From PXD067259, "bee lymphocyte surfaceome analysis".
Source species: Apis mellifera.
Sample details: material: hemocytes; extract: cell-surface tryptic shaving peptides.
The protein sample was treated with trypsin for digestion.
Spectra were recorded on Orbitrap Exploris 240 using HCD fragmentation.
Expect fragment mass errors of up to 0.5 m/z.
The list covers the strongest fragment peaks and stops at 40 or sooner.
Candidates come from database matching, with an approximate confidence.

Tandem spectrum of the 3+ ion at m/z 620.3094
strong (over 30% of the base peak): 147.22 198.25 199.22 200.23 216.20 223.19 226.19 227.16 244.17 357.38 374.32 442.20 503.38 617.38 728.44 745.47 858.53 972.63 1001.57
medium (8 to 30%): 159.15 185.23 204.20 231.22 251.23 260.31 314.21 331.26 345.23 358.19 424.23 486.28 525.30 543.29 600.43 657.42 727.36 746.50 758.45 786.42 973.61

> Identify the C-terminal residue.
Lysine [K].

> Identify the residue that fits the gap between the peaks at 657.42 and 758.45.
They sit 101.03 apart, and that matches threonine (T) (residue mass 101.05).

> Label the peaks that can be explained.
b2 216.20, y5 617.38, y6-17 728.44, y6 745.47, b4 442.20, b2-17 199.22, y1 147.22, y3 374.32, y8 972.63, b2-18 198.25, y4 503.38, b9 1001.57, y7 858.53, y2 260.31, y6 M+1 746.50, y5-17 600.43, y6-18 727.36, b7 758.45, b6 657.42, b4-18 424.23, y8 M+1 973.61

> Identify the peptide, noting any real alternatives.
SKPESQTENLQNENLK (very high, 99%)

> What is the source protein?
Hypoxia up-regulated protein 1 (LOC551763, A0A7M7R7W3), residues 895 to 910.

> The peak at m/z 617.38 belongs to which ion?
m/z 617.38 is assigned as y5, that is, the last 5 residues (NENLK), charge 1+.

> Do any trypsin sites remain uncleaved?
Missed cleavages: none.

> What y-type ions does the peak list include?
y1, y2, y3, y4, y5, y6, y7 and y8.